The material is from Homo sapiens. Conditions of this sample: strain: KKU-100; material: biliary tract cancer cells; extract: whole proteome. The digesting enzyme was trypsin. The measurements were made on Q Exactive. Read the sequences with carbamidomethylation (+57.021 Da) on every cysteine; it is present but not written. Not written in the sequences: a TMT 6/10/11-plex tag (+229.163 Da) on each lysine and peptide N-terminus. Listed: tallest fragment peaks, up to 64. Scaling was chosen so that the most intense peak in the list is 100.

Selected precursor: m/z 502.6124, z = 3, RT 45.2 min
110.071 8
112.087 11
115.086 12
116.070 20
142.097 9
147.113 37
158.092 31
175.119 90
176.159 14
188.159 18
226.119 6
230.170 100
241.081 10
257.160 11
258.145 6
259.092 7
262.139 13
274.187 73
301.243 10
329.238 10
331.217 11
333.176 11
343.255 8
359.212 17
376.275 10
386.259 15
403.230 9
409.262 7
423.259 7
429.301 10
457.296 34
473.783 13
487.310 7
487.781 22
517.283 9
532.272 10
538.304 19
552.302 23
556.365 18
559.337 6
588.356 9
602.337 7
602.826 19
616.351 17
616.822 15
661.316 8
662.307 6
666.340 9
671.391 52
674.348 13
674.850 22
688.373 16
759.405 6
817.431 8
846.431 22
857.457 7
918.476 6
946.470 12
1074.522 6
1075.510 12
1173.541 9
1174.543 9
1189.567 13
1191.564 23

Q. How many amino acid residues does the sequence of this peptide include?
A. 8 residues long.

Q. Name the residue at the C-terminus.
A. That is arginine (R).

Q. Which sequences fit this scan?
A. EKEEEEVR, near certain, 99%

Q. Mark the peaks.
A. 112.087 (Imm-R-NH3); 158.092 (y1-NH3); 175.119 (y1); 230.170 (intact tag); 257.160 (y2-NH3); 274.187 (y2); 331.217 (a1); 359.212 (b1); 403.230 (y3); 423.259 (b3++); 487.781 (b4++); 532.272 (y4); 552.302 (b5++); 616.351 (int. KEE); 616.822 (b6++); 661.316 (y5)

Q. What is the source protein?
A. DnaJ homolog subfamily C member 2 (DNAJC2, Q99543), residues 325 to 332.